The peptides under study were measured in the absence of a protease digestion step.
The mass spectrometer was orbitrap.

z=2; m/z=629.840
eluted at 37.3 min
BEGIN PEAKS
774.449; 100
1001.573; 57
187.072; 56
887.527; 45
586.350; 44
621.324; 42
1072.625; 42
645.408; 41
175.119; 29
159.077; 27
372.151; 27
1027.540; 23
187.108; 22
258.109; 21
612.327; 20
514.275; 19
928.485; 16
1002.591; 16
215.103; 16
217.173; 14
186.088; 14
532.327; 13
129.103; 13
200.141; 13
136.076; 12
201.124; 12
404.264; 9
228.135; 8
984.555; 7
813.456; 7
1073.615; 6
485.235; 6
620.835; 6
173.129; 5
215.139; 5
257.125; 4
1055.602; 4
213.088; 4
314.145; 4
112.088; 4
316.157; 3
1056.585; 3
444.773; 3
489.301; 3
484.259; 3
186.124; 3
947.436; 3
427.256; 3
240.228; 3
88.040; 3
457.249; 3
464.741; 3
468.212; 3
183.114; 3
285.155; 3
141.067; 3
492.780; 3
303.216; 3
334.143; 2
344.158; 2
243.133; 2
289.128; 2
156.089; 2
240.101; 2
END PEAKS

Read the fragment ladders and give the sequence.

The precursor is at m/z 629.840, its charge is 2+, and its neutral mass is 1257.665 Da.

Starting from water plus a proton (19.018), the y series reads from the C-terminus:
y1 175.119: +156.101 = R
y2 303.216: +128.097 = K
y3 404.264: +101.048 = T
y4 532.327: +128.063 = Q
y5 645.408: +113.081 = L/I
y6 774.449: +129.041 = E
y7 887.527: +113.078 = L/I
y8 1001.573: +114.046 = N
y9 1072.625: +71.052 = A
End of the y ladder to MH+: 186.05 = possibly A + D, or E + G

b series, read from the N-terminus, starting from a proton (1.007):
b 187.072: +186.065 = possibly W, or A + D, or E + G
b 258.109: +71.037 = A
b 372.151: +114.042 = N
b 485.235: +113.084 = L/I

These singly charged ions give only part of the sequence: [186.065 Da]ANLELQTKR. L stands for leucine or isoleucine, which have the same mass.

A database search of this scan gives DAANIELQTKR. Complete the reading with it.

DA weighs 186.064, for the gap of 186.065.
Peptide mass: 1257.668 Da (calculated).

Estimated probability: 99%
Fragment assignments:
88.040  a1
112.088  imm. R-NH3
159.077  a2
175.119  y1
186.088  AN internal
187.072  b2
200.141  NI-CO internal
215.139  IE-CO internal
228.135  NI internal
240.101  b3-H2O
243.133  IE internal
257.125  AAN internal
258.109  b3
303.216  y2
344.158  a4
372.151  b4
404.264  y3
468.212  b5-NH3
485.235  b5
492.780  y8-NH3++
532.327  y4
620.835  parent-H2O++
621.324  parent-NH3++
645.408  y5
774.449  y6
887.527  y7
984.555  y8-NH3
1001.573  y8
1055.602  y9-NH3
1072.625  y9